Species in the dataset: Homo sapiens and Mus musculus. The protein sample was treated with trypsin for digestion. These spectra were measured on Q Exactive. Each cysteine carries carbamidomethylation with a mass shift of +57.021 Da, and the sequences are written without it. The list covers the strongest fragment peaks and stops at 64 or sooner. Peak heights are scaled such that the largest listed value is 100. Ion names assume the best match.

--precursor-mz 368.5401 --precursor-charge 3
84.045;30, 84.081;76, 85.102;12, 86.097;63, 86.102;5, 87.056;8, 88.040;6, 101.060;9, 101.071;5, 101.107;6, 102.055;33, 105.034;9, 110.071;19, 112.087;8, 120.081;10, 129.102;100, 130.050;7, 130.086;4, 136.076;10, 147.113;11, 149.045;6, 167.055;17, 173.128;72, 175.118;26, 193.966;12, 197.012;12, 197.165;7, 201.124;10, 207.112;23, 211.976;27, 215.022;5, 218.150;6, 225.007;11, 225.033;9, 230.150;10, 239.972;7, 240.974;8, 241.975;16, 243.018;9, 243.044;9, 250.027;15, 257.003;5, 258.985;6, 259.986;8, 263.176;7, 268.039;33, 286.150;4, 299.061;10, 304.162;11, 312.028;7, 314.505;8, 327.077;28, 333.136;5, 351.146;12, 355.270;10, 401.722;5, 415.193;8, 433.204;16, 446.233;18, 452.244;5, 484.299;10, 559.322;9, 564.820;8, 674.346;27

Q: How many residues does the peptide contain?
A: A total of 11 residues.

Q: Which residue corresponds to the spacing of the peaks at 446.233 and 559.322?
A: The match is leucine or isoleucine (L/I): gap 113.089, residue mass 113.084.

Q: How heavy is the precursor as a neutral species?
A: 1102.598 Da, where the mass equals 3 times (m/z − 1.00728).

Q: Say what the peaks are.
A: y1 = 147.113, y2 = 218.150, y5 = 446.233, y6 = 559.322, y7 = 674.346, y8++ = 401.722, y9++ = 452.244, b2 = 201.124, y1-H2O = 129.102, y1-NH3 = 130.086, a2 = 173.128, immonium K-NH3 = 84.081, immonium L/I = 86.097, immonium N = 87.056, immonium D = 88.040, immonium K = 101.107

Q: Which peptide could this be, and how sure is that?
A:
- SLTKDLGGNAK, 99%

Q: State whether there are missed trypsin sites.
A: 1 missed, following K4.